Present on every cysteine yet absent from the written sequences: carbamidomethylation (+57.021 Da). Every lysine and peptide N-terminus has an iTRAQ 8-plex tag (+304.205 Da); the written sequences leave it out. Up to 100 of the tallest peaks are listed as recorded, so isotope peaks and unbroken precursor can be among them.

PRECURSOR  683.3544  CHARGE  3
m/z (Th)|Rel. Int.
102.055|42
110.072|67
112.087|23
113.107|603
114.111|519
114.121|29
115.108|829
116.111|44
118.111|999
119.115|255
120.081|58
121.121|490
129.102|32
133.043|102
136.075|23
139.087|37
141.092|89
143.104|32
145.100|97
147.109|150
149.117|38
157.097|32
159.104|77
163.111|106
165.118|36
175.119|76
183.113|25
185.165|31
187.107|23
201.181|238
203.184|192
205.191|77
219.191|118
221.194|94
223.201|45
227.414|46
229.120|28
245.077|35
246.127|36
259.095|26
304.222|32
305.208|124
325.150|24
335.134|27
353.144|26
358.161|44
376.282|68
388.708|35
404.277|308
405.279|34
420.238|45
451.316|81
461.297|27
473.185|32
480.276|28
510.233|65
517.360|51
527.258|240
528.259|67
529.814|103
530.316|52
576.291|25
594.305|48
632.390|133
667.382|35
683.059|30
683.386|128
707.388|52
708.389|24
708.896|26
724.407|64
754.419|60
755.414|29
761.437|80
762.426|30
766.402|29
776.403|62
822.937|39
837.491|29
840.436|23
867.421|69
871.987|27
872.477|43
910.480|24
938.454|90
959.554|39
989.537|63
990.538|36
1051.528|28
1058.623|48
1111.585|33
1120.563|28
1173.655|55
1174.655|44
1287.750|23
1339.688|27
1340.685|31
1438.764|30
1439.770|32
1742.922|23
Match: N(+0.98)SSLCALCIGSEK
How sure: fairly confident
PTMs: deamidation on N1
Elemental formula: C71[13C]14H146N22[15N]2O29S2
Theoretical neutral mass: 2047.0539 Da
Mass error: -6.1 ppm
Intensity explained: 49%
Backbone bonds with an ion: 10 of 12
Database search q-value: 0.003
Precursor neutral mass: 2047.041 Da
Ions assigned:
immonium E: 102.055
reporter: 113.107
reporter: 114.111
reporter: 114.121
reporter: 115.108
reporter: 116.111
reporter: 118.111
reporter: 119.115
reporter: 121.121
immonium C(cam): 133.043
b1: 420.238
y1: 451.316
b3-H2O: 576.291
b3: 594.305
y3: 667.382
b4: 707.388
b4 isotope: 708.389
y4: 724.407
y5: 837.491
b5: 867.421
b6: 938.454
b7: 1051.528

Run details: Sample species: Capra hircus. The sample: strain: Anhui white goat; material: ovary; itraq mix: prepubertal and pubertal ovaries. Protein digestion was performed with trypsin. Instrument = Q Exactive HF.